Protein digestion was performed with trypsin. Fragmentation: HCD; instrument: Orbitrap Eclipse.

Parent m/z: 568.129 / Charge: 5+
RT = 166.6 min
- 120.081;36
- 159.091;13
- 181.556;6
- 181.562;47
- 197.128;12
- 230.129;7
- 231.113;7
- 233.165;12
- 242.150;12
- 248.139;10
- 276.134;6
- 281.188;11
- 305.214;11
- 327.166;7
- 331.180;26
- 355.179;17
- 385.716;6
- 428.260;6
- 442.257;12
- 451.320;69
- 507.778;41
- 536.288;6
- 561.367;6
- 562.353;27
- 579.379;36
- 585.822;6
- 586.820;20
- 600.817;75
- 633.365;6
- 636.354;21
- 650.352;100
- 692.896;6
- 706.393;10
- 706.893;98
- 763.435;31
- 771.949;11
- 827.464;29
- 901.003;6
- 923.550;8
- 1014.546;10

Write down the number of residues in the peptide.
19 residues.

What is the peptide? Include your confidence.
[TMTpro]-GRDHLMWVLLQFISGSIQK[TMTpro], probability 99%

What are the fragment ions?
ion	m/z
y1	451.320
y2	579.379
y6	923.550
b3	633.365
b4++	385.716
b5++	442.257
b6	1014.546
b6++	507.778
b7++	600.817
b8++	650.352
b9++	706.893
b10++	763.435
b11++	827.464
b12++	901.003
y2-H2O	561.367
y2-NH3	562.353
internal LQ	242.150
internal QF-CO	248.139
internal QF	276.134
imm. F	120.081
imm. W	159.091
intact tag	305.214

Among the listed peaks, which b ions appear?
b3, b4, b5, b6, b7, b8, b9, b10, b11 and b12.

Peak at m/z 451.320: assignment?
The annotation at m/z 451.320 is y1, which stands for the last residue (K), charge 1+.

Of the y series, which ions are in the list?
y1, y2 and y6.